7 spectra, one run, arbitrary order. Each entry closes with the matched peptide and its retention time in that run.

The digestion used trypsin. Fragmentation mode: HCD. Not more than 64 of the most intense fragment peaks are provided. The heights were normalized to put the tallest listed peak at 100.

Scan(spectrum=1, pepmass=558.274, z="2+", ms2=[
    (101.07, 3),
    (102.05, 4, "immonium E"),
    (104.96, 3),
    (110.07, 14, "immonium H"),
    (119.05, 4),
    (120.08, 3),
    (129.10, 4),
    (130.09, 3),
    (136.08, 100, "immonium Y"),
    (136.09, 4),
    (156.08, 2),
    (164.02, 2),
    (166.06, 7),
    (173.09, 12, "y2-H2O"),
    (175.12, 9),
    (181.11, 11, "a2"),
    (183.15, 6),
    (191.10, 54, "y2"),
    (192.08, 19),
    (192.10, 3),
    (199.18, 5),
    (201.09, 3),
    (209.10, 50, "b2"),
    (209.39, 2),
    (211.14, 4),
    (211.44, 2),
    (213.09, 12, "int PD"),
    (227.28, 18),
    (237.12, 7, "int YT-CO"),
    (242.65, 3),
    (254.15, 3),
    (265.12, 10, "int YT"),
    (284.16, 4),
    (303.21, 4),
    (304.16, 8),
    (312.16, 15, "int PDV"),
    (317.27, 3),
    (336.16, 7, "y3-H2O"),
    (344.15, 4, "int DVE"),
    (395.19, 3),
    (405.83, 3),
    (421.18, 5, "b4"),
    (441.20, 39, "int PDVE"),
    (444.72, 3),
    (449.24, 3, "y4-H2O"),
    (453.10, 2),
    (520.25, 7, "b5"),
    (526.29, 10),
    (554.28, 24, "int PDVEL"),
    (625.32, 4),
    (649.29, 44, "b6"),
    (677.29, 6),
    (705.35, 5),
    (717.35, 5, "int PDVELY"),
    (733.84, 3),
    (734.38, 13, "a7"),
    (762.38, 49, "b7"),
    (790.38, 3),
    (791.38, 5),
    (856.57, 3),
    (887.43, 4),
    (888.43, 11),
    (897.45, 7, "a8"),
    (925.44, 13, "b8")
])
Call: AHPDVELYTA
Confidence in the match: confident, 99%
Alternatives: none
Eluted at 26.5 min

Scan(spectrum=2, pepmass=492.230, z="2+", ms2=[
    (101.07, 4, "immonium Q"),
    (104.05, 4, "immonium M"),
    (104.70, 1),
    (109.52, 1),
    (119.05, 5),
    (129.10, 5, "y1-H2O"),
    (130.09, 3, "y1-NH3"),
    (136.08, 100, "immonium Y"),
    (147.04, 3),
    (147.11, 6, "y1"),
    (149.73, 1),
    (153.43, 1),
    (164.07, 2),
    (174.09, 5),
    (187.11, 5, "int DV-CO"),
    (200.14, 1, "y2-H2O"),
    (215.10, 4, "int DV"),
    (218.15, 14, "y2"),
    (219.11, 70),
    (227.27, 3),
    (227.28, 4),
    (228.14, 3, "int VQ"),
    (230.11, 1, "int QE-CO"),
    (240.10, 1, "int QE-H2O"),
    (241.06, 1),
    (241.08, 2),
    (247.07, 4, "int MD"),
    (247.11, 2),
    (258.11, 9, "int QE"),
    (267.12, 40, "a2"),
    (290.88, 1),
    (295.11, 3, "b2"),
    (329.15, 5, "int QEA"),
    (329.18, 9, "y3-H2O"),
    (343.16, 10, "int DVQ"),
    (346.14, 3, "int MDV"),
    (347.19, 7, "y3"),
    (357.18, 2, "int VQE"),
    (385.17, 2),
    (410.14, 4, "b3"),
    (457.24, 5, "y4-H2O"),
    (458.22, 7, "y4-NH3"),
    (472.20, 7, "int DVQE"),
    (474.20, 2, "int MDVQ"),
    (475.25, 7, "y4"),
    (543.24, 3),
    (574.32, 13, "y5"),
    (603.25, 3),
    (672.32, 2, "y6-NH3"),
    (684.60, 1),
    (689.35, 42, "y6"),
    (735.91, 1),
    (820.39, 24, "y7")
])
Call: YMDVQEAK
Confidence in the match: confident, 99%
Alternatives: none
Eluted at 12.5 min

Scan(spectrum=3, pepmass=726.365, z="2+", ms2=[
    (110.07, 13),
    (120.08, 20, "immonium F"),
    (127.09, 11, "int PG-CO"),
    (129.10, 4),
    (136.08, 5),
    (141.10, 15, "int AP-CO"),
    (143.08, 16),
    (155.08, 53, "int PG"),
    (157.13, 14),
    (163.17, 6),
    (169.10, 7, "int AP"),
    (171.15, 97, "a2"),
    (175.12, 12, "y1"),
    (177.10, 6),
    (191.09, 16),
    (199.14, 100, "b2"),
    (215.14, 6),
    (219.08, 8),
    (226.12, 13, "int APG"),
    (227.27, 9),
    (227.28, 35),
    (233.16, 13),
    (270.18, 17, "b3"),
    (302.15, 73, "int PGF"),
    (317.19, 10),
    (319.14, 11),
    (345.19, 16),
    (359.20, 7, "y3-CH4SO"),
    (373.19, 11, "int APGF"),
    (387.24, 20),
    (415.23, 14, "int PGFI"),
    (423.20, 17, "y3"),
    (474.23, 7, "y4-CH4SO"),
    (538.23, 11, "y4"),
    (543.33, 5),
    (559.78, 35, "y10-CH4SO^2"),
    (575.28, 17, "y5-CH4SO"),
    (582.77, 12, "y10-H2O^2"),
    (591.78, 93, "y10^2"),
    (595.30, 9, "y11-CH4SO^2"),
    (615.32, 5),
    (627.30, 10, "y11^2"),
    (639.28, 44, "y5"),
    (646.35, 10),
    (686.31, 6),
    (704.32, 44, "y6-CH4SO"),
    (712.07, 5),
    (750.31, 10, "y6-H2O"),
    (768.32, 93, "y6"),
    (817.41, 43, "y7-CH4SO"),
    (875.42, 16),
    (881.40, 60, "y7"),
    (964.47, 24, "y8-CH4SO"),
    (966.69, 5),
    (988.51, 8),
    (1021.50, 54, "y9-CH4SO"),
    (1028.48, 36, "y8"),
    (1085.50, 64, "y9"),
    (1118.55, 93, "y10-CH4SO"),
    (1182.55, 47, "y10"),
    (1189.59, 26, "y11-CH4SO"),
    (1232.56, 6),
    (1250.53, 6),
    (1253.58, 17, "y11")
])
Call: VVAPGFIETDM(+15.99)TR
Confidence in the match: confident, 99%
Alternatives: none
Eluted at 34.1 min

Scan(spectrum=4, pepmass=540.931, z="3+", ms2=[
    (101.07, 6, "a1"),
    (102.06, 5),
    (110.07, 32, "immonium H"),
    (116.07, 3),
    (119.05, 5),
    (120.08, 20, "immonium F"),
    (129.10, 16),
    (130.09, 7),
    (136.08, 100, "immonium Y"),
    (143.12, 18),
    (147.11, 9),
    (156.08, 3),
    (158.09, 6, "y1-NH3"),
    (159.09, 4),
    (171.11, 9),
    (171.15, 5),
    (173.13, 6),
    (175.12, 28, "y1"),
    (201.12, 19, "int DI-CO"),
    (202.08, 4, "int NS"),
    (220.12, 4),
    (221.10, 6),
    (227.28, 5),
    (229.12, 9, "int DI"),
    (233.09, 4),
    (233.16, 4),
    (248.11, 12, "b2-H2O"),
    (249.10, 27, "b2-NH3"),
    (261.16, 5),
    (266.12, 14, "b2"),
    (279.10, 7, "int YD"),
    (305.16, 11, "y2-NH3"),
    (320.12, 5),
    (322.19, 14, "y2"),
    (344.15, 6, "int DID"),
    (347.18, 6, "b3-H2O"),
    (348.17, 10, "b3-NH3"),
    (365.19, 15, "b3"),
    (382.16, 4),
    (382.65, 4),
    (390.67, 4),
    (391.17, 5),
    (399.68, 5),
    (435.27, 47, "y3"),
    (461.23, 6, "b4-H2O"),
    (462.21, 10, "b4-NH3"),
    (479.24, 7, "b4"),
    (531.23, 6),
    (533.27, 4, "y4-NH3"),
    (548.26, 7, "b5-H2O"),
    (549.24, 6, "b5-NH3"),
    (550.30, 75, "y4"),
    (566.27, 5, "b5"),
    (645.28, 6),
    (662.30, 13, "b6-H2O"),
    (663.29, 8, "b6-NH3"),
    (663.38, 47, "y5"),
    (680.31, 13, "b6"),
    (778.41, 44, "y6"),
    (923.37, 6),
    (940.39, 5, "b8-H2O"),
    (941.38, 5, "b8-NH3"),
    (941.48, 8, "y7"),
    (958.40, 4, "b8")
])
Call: QHVNSNYDIDLFR
Confidence in the match: confident, 99%
Alternatives: none
Eluted at 36.5 min

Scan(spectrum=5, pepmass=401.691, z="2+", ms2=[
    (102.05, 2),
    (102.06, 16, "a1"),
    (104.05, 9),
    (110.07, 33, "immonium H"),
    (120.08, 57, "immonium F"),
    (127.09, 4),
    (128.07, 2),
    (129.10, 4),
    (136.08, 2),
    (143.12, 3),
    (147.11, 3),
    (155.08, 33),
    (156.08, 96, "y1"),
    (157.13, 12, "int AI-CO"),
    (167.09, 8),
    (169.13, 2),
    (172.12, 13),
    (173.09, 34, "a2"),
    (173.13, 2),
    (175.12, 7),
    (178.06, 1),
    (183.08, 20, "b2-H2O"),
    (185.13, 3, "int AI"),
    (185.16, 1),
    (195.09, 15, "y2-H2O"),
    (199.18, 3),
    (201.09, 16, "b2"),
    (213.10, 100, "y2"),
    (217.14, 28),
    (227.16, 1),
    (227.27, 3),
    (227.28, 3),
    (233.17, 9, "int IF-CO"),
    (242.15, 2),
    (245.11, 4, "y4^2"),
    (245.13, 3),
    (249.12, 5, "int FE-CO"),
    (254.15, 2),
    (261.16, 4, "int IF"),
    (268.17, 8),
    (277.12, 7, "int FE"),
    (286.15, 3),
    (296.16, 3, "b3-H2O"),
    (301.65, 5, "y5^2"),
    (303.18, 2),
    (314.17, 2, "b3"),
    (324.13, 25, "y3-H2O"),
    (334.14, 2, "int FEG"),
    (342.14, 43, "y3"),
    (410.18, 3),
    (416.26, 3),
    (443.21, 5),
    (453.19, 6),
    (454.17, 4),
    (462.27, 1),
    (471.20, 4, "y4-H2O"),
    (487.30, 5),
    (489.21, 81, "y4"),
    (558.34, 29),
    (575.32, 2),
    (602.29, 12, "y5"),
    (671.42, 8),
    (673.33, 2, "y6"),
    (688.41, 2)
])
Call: EAIFEGH
Confidence in the match: confident, 99%
Alternatives: none
Eluted at 17.0 min

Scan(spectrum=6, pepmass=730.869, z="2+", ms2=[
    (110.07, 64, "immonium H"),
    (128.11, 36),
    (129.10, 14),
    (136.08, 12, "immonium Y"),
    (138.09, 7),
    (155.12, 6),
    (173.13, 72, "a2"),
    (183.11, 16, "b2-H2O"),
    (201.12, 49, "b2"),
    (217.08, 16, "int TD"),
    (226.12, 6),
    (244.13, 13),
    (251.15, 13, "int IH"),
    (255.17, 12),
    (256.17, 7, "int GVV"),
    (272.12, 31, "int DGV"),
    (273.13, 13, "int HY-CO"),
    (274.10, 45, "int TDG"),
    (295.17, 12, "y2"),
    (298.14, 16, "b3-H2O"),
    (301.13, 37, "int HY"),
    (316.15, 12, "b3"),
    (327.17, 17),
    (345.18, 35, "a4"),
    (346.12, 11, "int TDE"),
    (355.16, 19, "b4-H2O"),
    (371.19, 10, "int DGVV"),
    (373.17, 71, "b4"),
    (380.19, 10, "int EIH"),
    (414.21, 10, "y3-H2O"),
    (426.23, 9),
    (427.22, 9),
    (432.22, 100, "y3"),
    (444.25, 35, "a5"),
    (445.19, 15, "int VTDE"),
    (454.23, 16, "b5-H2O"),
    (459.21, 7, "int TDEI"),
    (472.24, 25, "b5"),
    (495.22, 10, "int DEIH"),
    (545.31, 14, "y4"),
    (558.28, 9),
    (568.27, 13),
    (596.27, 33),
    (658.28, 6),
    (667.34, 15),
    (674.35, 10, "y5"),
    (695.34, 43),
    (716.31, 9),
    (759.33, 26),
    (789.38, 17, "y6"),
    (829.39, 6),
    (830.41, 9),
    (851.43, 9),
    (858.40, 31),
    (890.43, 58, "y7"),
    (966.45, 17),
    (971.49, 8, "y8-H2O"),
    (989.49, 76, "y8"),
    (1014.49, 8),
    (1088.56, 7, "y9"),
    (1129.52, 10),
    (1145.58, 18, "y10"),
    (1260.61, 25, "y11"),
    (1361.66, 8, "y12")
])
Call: VTDGVVTDEIHYL
Confidence in the match: confident, 99%
Alternatives: none
Eluted at 51.0 min

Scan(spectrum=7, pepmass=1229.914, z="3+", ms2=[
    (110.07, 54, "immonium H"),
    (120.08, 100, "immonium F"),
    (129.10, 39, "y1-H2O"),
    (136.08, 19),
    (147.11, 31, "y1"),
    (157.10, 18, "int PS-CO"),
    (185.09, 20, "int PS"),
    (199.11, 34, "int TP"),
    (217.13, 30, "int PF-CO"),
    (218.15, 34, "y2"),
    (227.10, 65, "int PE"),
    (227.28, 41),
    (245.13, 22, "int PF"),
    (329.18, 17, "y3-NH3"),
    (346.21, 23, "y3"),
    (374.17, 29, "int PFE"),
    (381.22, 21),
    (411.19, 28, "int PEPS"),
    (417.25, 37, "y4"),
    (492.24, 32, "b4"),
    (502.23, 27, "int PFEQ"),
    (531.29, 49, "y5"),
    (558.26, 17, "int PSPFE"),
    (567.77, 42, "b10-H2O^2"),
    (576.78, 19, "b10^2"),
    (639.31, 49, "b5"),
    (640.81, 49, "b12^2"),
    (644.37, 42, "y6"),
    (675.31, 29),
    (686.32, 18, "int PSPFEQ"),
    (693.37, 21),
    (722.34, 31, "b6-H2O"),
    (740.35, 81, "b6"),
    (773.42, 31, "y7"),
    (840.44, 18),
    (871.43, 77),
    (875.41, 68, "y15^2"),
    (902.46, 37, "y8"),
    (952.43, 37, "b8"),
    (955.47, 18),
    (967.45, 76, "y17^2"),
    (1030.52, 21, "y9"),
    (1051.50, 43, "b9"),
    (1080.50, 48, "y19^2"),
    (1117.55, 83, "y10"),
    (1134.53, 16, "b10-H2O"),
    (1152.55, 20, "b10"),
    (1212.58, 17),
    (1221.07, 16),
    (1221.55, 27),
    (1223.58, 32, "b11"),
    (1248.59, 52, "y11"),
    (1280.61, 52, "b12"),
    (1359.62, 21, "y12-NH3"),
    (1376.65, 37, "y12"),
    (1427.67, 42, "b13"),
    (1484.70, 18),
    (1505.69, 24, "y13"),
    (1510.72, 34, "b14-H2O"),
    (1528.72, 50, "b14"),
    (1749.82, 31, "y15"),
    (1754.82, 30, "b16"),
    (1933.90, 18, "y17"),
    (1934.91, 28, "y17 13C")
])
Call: PAWHFTPDVTAGFTPEPSPFEQMSQEELNAQAK
Confidence in the match: confident, 98%
Alternatives: none
Eluted at 71.1 min